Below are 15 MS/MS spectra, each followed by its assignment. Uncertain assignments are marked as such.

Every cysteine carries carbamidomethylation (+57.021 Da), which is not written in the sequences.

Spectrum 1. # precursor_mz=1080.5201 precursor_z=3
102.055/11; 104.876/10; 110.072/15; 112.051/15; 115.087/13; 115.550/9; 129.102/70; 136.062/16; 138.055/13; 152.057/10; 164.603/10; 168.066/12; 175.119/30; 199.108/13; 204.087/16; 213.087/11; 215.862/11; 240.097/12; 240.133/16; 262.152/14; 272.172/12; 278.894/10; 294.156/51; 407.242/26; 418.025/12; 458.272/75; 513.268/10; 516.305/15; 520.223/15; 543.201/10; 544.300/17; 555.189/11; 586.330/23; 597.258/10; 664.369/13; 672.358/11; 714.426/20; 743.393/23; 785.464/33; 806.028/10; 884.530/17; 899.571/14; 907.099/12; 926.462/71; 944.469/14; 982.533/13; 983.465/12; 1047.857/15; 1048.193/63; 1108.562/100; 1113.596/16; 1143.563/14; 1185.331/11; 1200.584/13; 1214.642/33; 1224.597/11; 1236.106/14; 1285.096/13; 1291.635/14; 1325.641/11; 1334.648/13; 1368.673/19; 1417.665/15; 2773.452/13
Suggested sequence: GVHIHQAGGS(+79.97)PPASSTSSSSLTNDVAKQPVSR
Confidence: 65%
Other possibilities: GVHIHQAGGSPPASSTSSSS(+79.97)LTNDVAKQPVSR (confidence 5%); GVHIHQAGGSPPASSTSS(+79.97)SSLTNDVAKQPVSR (confidence 5%); GVHIHQAGGSPPASSTS(+79.97)SSSLTNDVAKQPVSR (confidence 5%); something unlisted (confidence 20%)
The peaks do not settle the modification site.
Annotation, assuming the first: immonium H at 110.072; a2 at 129.102; y1 at 175.119; y2 at 262.152; b3 at 294.156; b4 at 407.242; y4 at 458.272; a5 at 516.305; b5 at 544.300; y5 at 586.330; y12^2+ at 664.369; b6 at 672.358; y6 at 714.426; b7 at 743.393; y7 at 785.464; y8 at 884.530; b10-98 at 926.462; y9-17 at 982.533; p-98^3+ at 1047.857; y22^2+ at 1108.562; y10 at 1113.596; y11 at 1214.642

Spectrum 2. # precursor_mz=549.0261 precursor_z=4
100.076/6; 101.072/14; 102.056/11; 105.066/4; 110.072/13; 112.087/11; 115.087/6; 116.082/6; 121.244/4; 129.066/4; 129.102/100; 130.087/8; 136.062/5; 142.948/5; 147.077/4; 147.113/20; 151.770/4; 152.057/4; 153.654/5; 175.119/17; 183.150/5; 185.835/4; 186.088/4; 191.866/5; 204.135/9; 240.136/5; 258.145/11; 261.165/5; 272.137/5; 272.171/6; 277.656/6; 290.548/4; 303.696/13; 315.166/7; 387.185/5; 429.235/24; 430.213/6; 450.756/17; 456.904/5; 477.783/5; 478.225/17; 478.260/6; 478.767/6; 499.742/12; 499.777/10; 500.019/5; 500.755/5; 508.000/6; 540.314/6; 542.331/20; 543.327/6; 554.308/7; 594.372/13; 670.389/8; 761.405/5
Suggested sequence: not identified

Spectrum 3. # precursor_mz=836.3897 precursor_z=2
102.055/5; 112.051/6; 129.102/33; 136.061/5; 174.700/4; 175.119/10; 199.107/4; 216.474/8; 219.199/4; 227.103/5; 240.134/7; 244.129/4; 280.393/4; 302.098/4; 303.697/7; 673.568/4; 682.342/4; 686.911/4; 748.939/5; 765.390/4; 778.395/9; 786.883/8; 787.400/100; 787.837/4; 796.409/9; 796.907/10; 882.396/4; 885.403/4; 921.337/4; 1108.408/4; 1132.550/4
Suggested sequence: unknown

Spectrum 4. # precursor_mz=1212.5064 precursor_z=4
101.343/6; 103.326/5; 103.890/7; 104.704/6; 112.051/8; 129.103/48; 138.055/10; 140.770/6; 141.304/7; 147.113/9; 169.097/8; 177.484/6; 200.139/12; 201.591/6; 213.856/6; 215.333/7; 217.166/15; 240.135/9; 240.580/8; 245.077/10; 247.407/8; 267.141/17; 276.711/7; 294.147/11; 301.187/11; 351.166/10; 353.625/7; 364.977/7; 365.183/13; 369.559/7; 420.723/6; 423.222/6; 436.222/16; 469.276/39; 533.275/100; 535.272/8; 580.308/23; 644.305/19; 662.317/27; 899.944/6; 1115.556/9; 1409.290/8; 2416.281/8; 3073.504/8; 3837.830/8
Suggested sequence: unidentified

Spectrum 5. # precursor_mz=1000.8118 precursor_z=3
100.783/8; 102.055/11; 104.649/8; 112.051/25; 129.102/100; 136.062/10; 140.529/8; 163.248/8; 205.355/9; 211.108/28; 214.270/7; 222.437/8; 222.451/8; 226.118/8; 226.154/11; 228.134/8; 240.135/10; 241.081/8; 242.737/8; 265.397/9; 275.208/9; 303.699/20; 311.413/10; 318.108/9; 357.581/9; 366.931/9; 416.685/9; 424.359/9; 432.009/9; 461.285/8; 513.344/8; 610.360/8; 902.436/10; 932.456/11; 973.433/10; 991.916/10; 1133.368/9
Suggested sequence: not identified

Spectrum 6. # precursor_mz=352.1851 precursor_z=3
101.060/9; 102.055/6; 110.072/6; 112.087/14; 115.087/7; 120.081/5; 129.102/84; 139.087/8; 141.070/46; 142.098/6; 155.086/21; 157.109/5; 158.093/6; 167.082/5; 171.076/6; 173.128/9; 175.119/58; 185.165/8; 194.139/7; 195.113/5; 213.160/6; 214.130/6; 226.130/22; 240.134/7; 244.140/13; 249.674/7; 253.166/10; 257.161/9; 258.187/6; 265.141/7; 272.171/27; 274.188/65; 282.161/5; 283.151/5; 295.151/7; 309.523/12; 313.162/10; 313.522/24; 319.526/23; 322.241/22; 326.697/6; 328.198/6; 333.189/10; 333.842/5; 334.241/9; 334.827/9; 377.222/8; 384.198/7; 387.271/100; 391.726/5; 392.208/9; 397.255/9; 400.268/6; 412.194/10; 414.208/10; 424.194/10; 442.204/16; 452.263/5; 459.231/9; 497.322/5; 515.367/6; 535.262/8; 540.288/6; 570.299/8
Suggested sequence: TS(+79.97)KRDIVR
Confidence: 65%
Other possibilities: T(+79.97)SKRDIVR (confidence 35%)
The peaks do not settle the modification site.
Annotation, assuming the first: immonium R-17 at 112.087; y1-18 at 157.109; y1-17 at 158.093; b2-98 at 171.076; y1 at 175.119; y3^2+ at 194.139; y2-17 at 257.161; y2 at 274.188; p-98^3+ at 319.526; y3 at 387.271; b7-98^2+ at 391.726; b5-98 at 570.299

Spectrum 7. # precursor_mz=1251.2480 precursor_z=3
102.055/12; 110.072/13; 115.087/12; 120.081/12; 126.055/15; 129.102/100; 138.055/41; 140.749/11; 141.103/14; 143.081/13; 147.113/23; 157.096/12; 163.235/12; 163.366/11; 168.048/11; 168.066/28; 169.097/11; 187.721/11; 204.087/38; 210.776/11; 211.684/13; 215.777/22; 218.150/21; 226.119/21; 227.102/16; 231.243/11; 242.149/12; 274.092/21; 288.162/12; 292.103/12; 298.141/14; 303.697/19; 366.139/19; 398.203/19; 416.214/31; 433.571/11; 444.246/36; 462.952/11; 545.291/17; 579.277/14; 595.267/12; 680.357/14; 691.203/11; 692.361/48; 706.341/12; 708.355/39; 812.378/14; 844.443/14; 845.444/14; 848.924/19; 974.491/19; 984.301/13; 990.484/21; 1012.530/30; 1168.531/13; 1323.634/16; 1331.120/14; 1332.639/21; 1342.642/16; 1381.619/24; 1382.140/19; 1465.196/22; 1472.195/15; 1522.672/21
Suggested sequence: unknown

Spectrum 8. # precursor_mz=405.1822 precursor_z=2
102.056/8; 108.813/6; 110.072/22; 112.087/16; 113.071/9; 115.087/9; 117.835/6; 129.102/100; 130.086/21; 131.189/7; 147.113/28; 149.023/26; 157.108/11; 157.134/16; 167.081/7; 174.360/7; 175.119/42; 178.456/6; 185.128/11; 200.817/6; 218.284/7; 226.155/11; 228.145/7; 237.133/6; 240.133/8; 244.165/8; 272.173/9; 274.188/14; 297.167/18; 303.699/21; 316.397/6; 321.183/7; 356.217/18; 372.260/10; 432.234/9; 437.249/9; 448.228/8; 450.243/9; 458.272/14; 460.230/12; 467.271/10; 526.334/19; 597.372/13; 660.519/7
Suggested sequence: not identified

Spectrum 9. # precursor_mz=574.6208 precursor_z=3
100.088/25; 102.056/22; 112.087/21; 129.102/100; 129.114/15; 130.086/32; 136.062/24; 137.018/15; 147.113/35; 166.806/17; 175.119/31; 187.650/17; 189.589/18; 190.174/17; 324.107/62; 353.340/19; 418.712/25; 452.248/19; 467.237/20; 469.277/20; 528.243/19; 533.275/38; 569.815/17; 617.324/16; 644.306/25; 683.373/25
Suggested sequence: no peptide assigned

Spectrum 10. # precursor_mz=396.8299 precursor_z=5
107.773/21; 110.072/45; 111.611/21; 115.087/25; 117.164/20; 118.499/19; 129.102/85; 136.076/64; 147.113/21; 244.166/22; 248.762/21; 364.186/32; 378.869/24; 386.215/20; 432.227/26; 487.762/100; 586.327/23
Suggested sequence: unidentified

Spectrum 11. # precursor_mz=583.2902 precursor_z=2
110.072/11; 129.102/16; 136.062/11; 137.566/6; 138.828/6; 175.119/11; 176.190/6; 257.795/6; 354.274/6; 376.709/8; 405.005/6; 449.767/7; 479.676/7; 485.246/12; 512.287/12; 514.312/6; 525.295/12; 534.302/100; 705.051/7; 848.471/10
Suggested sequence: no confident match

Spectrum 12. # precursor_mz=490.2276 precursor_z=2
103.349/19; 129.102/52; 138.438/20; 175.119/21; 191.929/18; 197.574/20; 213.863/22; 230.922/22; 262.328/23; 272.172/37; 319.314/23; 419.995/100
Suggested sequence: unknown

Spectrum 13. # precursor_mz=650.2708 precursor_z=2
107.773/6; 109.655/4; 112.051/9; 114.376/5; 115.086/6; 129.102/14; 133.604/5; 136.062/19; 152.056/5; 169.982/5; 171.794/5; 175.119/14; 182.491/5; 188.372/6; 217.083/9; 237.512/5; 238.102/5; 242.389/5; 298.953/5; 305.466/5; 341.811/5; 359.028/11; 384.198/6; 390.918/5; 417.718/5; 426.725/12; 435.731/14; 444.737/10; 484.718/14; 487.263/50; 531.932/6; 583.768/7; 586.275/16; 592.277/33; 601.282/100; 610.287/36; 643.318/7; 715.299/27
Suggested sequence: SEDARSS(+79.97)PSQR
Confidence: 90%
Other possibilities: SEDARS(+79.97)SPSQR (confidence 5%)
The peaks do not settle the modification site.
Cleavages seen: 4 of 10
Annotation, assuming the first: y1 at 175.119; b2 at 217.083; y8-98^2+ at 435.731; y8^2+ at 484.718; y4 at 487.263; p-98^2+ at 601.282; y6-98 at 643.318; b7-98 at 715.299

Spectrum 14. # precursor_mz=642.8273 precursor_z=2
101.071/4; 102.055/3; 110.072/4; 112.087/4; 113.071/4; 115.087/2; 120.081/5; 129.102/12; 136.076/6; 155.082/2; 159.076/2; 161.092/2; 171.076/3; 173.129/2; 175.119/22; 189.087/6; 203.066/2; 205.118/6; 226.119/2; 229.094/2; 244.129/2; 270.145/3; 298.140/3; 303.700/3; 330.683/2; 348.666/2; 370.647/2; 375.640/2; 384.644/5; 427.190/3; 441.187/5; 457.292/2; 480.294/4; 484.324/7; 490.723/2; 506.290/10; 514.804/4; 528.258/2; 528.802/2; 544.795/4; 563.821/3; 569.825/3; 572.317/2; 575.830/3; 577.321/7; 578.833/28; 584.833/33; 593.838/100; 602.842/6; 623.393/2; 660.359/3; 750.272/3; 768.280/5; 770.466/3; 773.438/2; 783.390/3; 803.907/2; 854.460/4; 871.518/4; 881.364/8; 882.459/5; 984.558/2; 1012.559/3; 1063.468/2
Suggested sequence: not identified

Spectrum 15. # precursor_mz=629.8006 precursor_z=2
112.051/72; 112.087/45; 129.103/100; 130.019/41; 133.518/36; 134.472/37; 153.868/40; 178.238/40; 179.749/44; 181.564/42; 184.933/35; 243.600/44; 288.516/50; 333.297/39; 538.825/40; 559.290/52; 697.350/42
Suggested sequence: unidentified

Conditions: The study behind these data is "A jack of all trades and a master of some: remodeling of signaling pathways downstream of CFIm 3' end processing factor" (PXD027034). Species: Homo sapiens. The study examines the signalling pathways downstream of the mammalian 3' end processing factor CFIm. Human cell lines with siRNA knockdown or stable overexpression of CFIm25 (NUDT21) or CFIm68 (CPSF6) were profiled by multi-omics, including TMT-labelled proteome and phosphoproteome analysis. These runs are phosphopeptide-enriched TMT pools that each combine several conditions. MS/MS acquired on Q Exactive HF.